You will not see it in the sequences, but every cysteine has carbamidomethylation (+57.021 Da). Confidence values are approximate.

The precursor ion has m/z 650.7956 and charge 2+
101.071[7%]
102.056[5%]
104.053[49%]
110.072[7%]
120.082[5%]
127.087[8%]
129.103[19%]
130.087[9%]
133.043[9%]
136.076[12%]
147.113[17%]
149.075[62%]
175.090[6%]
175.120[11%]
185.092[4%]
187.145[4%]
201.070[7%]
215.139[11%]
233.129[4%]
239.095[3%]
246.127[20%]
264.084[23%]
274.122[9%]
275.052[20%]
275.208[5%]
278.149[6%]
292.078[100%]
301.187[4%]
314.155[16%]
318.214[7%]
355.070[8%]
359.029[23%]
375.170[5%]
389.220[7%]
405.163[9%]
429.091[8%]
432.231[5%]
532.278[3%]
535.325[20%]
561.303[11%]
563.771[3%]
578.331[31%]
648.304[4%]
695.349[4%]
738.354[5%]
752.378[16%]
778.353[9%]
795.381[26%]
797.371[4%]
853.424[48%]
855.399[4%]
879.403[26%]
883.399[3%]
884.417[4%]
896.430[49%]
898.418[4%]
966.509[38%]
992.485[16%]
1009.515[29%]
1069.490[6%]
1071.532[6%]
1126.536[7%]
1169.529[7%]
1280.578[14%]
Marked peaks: immonium M 104.053 | y1-H2O 129.103 | y1-NH3 130.087 | immonium C(cam) 133.043 | immonium Y 136.076 | y1 147.113 | IT-CO internal 187.145 | IT internal 215.139 | CI-CO internal 246.127 | a2 264.084 | CI internal 274.122 | b2 292.078 | y2-NH3 301.187 | y2 318.214 | CIT internal 375.170 | b3 405.163 | y4-NH3 561.303 | y4 578.331 | y5 738.354 | y6-NH3 778.353 | y6 795.381 | y7-NH3 879.403 | y7 896.430 | y8-NH3 992.485 | y8 1009.515
Suggested sequence: MCITGCPYK(carb)K (90%)
PTMs: carbamylation on K9
Molecular formula: C54H89N15O16S3
Theoretical neutral mass: 1299.5774 Da
Matched intensity: 55%
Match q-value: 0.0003
Source protein: nitrate reductase (quinone) (narH, A0A144I235)
Protein's organism: Enterobacter cloacae
Observed mass: 1299.577 Da
Order taken from the database: M1-C2, P7-Y8

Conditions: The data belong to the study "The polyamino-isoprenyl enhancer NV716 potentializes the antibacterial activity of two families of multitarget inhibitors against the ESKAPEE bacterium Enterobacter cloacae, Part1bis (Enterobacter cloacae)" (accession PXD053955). The material is from Enterobacter cloacae. The proteins underwent trypsin digestion. The peptides were measured on Q Exactive Plus. Multiply charged fragments may be listed at their singly charged m/z, since the data were charge-deconvoluted.